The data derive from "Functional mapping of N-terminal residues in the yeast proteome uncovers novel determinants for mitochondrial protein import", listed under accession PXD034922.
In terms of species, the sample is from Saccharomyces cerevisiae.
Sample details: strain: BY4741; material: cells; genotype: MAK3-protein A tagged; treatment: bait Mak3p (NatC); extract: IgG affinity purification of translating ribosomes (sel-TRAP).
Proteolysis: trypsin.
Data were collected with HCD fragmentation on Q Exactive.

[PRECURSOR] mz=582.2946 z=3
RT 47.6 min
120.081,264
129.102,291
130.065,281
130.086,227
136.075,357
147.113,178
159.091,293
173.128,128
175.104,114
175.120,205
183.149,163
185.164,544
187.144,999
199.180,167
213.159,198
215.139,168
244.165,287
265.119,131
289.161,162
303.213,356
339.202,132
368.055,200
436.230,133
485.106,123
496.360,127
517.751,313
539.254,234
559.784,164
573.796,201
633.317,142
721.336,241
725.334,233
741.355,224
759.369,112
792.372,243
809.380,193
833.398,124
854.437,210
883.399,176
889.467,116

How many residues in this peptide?
Residues: 16.

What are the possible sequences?
  VLFDHEIVAGNNFGGR 99%

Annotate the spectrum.
* 120.081 = immonium F
* 175.120 = y1
* 185.164 = a2
* 213.159 = b2
* 289.161 = y3
* 436.230 = y4
* 721.336 = y7
* 741.355 = b6
* 792.372 = y8
* 854.437 = b7

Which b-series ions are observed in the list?
b2, b6 and b7.